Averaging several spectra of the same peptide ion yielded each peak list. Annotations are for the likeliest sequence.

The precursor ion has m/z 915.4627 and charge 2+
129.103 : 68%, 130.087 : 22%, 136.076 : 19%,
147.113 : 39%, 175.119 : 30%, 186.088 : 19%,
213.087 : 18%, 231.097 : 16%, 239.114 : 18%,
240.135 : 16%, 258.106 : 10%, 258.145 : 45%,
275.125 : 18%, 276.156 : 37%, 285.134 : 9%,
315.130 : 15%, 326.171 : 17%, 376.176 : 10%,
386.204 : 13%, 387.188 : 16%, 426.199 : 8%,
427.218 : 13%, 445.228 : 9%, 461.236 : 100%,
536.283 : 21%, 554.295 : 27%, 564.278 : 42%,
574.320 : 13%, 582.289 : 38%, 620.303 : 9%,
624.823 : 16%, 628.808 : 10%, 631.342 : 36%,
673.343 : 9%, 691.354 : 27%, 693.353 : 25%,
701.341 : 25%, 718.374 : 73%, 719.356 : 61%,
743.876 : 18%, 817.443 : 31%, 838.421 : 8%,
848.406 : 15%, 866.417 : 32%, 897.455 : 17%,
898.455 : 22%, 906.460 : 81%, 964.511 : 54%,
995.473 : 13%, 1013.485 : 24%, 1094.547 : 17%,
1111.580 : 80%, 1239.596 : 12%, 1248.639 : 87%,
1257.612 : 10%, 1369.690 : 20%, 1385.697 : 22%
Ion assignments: y1 +K = 147.113, y2 +E = 276.156, y4 +GQ = 461.236, y5 +I = 574.320, y6 +G = 631.342, y7 +S = 718.374, y8 +V = 817.443, y9 +F = 964.511, y10 +F = 1111.580, y11 +H = 1248.639, y11(2+) = 624.823, y12 +H = 1385.697, y12(2+) = 693.353, y13(2+) +T = 743.876, b2 +ET = 231.097, b4 +IT = 445.228, b5 +H = 582.289, b7 +HF = 866.417, b8 +F = 1013.485, b11(2+) +VSG = 628.808, b12 +I = 1369.690, y1-18 = 129.103, y1-17 = 130.087, y2-18 = 258.145, y3-18 = 386.204, y3-17 = 387.188, b2-18 = 213.087, b3-18 = 326.171, b4-18 = 427.218, b5-18 = 564.278, b6-18 = 701.341, b7-18 = 848.406, b8-18 = 995.473, b9-18 = 1094.547, a5 = 554.295, a7 = 838.421, p-18(2+) = 906.460, internal-GQ = 186.088, internal-TH = 239.114, internal-QE = 258.106, internal-HH = 275.125, internal-HF = 285.134, internal-GQE = 315.130, internal-THH = 376.176
Call: ETITHHFFVSGIGQEK
Reliability: 0.99
Modified residues: none; Chemical formula: C83H124N22O25; Explained intensity: 84%; Bonds covered: 13 of 15

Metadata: In terms of species, the sample is from Escherichia coli. The fragmentation method was HCD.